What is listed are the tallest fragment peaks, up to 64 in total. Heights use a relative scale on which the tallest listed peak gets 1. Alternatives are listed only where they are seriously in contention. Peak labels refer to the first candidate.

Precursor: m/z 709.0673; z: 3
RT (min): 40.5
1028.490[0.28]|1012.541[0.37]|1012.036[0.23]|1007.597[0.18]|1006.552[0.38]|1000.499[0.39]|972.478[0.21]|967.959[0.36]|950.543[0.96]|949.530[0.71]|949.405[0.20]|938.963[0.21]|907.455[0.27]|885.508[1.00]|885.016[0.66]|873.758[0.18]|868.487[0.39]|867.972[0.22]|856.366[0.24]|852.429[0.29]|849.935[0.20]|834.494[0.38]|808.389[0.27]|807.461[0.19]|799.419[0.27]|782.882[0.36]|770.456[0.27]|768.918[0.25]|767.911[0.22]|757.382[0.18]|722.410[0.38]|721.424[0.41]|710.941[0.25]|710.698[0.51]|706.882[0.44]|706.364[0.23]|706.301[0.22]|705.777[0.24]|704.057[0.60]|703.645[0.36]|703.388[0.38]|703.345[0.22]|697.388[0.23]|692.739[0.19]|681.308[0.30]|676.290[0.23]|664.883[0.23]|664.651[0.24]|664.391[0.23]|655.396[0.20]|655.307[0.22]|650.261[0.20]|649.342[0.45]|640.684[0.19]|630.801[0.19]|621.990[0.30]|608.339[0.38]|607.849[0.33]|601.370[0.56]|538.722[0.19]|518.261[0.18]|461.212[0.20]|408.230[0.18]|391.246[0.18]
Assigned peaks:
ion	m/z
y(5)	601.370
y(10)^2	607.849
y(11)^2 +L	664.391
y(13)^2 +VL	770.456
y(14)^2 +Q	834.494
y(15)^2 +T	885.016
y(16)^2 +E	949.530
y(17)^2 +N	1006.552
b(11)^2	649.342
b(12)^2 +N	706.364
b(15)^2 +IPI	867.972
parent-NH3^3	703.388
Peptide candidates:
1. LNETQVLLKEENIPIPFK | 99%
Precursor mass error: -1.4 ppm; Share of listed intensity explained: 24%; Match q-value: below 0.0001; Measured neutral mass: 2124.180 Da

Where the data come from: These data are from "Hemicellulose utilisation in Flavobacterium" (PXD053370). Sample species: Flavobacterium sp. F52. Sample details: strain: DSM2064 (UW101); material: whole cells; medium: minimal A medium with xyloglucan. Proteins were cut into peptides with trypsin. Analysis was carried out on Orbitrap Fusion.